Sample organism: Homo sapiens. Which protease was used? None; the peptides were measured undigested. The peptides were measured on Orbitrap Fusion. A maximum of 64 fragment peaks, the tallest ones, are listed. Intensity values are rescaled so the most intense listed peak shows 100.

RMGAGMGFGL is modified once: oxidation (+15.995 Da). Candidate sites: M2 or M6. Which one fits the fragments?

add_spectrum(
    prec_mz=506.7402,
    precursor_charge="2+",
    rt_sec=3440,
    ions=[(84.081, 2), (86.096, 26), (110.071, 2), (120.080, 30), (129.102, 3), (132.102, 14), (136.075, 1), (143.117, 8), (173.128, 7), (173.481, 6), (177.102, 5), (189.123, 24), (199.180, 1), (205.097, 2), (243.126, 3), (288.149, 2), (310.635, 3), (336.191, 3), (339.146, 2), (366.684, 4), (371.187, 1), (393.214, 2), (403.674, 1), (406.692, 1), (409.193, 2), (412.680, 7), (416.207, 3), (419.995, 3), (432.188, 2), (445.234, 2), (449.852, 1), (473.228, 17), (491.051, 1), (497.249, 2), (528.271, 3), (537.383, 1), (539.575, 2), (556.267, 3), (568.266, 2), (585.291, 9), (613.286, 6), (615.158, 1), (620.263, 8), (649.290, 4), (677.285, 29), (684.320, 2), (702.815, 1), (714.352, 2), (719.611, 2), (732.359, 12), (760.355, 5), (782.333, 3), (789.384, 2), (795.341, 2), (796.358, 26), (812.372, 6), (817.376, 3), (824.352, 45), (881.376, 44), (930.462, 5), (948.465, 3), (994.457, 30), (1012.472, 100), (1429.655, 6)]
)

When tested against b2 at 288.149, b4 at 416.207 and b5 at 473.228, the placement at M6 holds and the placement at M2 does not. The site is M6: RMGAGM(+15.99)GFGL.

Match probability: 99%
Labelled peaks: 86.096 immonium L/I, 120.080 immonium F, 132.102 y1, 177.102 internal GF-CO, 189.123 y2, 205.097 internal GF, 288.149 b2, 310.635 b6++, 336.191 y3, 339.146 b7++, 393.214 y4, 403.674 b8-H2O++, 412.680 b8++, 416.207 b4, 432.188 b9-H2O++, 445.234 a5, 473.228 b5, 556.267 b6-CH4SO, 613.286 b7-CH4SO, 620.263 b6, 649.290 a7, 677.285 b7, 760.355 b8-CH4SO, 796.358 a8, 817.376 b9-CH4SO, 824.352 b8, 881.376 b9, 1012.472 prec